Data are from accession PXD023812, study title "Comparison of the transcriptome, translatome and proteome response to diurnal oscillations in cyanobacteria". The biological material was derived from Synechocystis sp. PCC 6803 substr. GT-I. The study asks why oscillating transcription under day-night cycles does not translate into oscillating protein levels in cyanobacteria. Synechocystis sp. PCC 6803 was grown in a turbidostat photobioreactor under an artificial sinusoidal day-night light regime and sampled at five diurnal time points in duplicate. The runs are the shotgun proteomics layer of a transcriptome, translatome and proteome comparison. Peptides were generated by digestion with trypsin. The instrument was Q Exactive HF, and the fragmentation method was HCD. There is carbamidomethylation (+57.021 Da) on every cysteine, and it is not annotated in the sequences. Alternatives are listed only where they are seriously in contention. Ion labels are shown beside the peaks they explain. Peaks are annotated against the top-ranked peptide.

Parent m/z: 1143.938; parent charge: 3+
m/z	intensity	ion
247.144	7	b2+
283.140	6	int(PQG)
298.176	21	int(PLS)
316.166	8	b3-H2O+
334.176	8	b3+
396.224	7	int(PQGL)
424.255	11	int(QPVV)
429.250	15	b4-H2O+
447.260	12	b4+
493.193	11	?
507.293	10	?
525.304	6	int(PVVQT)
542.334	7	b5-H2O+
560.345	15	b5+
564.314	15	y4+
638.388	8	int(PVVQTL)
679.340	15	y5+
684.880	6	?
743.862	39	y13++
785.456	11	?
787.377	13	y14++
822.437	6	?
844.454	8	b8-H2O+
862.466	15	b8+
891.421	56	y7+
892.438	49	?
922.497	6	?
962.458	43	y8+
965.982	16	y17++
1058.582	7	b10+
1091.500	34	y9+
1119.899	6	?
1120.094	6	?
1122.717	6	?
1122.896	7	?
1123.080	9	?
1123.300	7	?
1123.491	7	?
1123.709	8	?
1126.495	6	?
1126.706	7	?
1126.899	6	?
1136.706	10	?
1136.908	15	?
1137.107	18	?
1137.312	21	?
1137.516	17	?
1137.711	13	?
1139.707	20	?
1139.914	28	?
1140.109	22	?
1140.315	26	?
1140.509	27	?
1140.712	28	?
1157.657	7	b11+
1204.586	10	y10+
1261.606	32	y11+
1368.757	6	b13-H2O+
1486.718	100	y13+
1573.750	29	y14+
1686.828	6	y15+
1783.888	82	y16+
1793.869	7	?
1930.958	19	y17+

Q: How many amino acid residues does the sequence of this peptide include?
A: Its length is 31 residues.

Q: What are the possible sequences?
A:
* FVSLISSQPVVQTLFPLSPQGLEAPDDEIFR (99%)

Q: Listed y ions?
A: y4, y5, y7, y8, y9, y10, y11, y13, y14, y15, y16 and y17.

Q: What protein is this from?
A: ATP synthase gamma chain (atpG, P17253), residues 177 to 207.

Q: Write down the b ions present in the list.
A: b2, b3, b4, b5, b8, b10 and b11.